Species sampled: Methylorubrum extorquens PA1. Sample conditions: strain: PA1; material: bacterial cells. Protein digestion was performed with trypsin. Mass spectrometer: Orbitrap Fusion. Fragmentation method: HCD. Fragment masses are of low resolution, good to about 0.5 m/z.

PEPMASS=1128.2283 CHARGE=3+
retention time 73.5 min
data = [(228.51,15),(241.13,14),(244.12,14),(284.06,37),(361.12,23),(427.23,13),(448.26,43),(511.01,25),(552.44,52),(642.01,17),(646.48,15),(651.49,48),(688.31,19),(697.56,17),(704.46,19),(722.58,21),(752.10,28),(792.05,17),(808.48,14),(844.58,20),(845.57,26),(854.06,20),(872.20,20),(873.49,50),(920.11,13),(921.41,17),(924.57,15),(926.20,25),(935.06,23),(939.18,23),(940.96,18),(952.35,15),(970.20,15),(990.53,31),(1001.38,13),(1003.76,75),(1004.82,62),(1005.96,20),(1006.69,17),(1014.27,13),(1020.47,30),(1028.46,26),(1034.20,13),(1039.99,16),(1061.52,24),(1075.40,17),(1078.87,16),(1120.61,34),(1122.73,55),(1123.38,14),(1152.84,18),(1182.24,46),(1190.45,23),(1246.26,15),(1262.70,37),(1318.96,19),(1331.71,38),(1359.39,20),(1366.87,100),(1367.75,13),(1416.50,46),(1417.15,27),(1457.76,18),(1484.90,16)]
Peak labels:
361.12: y3 +GER
1020.47: y10
511.01: y10 2+
1262.70: y13 +GGQ
1246.26: y24 2+
1366.87: y27 2+ +AGL
1416.50: y28 2+ +V
990.53: y29 3+ +H
552.44: b5
651.49: b6 +V
722.58: b7 +A
752.10: b14 2+
873.49: b17 2+ +GGE
1061.52: b20 2+ +VYI
1182.24: b23 2+ +GGQ
970.20: b29 3+
704.46: b7-H2O
940.96: y19 2+ or b28 3+
1484.90: y29 2+ or b14-H2O
Putative peptide: STLLHVAGLLERPDGGEVYIGGQPTAGMSDGER
Confidence in the match: very likely
PTMs: none | Calculated mass: 3381.6623 Da | Cleavages seen: 11 of 32 | Observed mass: 3381.663 Da